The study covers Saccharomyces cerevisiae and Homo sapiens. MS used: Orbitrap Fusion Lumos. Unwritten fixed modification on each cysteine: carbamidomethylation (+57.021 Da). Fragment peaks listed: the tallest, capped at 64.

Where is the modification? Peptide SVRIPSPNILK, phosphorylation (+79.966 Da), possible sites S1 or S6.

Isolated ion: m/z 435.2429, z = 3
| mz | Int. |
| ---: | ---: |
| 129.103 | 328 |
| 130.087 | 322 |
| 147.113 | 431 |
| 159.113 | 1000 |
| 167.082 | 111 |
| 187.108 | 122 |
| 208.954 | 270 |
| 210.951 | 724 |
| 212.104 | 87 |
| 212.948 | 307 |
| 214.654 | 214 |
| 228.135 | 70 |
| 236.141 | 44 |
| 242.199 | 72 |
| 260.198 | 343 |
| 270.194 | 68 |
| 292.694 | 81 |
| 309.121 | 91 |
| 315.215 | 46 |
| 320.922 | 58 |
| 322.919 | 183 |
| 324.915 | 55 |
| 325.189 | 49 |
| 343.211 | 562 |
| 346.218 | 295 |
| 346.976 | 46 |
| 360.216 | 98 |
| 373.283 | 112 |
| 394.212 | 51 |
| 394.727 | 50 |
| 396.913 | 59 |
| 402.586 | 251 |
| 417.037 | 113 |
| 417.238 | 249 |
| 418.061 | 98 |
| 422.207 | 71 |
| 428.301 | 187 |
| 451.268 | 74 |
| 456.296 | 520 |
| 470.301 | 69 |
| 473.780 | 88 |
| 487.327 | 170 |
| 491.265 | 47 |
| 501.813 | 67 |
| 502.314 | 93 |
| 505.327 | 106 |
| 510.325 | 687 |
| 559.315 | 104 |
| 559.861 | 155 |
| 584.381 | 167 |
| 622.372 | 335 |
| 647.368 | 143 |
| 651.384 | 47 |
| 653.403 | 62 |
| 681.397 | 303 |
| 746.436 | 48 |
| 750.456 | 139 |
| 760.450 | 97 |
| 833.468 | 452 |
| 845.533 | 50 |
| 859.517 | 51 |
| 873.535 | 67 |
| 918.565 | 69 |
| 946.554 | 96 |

Placement on S6 fits b2 at 187.108, b3 at 343.211 and b4 at 456.296; placement on S1 does not. S6 carries the modification: SVRIPS(+79.97)PNILK.

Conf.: firm
Matched peaks:
- y1-18, 129.10
- y1-17, 130.09
- y1, 147.11
- a2, 159.11
- b2, 187.11
- PN internal, 212.10
- NI internal, 228.14
- RI-28 internal, 242.20
- y2, 260.20
- RI internal, 270.19
- y5^2+, 292.69
- a3, 315.22
- PNI internal, 325.19
- b3, 343.21
- b7-98^2+, 360.22
- y3, 373.28
- p-98^3+, 402.59
- b8-98^2+, 417.24
- a4, 428.30
- b4, 456.30
- y4-17, 470.30
- b9-98^2+, 473.78
- y4, 487.33
- y9-98^2+, 510.33
- y9^2+, 559.32
- y10-98^2+, 559.86
- y5, 584.38
- b6-98, 622.37
- y6-98, 653.40
- y7-98, 750.46
- b8-98, 833.47
- b9-98, 946.55